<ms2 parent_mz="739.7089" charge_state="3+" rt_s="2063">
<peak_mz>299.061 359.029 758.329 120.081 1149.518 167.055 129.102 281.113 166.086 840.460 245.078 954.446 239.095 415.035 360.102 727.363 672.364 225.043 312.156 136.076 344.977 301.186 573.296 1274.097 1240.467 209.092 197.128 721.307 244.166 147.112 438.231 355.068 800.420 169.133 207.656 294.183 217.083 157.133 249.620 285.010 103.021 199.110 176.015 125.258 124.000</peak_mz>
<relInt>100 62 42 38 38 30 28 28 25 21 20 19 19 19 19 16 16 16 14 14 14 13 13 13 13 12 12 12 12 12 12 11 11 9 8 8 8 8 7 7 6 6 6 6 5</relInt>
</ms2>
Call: INDKQQIVADEYQVTNNPK (highly likely, 90%)
Modified residues: none | Molecular formula: C95H153N27O34 | Calculated mass: 2216.1073 Da | Precursor error: -1.1 ppm | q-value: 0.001 | From protein: Glutathione reductase (GLR1, Q59NQ5) | Protein's organism: Candida albicans | Observed mass: 2216.105 Da | Residues the ladder does not order: I1-Q6, V8-Y12, T15-N17
Fragment matches:
147.112  y1 +K
244.166  y2 +P
573.296  y5 +TNN
672.364  y6 +V
800.420  y7 +Q
727.363  b6
840.460  b7 +I
129.102  y1-H2O
136.076  Y immonium

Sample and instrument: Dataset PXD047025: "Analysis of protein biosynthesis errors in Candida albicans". The sample was obtained from Candida albicans. The sample: strain: T0; genotype: wild type; material: cells; medium: YPD; time: exponential phase (OD 1.0-1.5). Protease for the digest: trypsin. Note that the instrument was Q Exactive.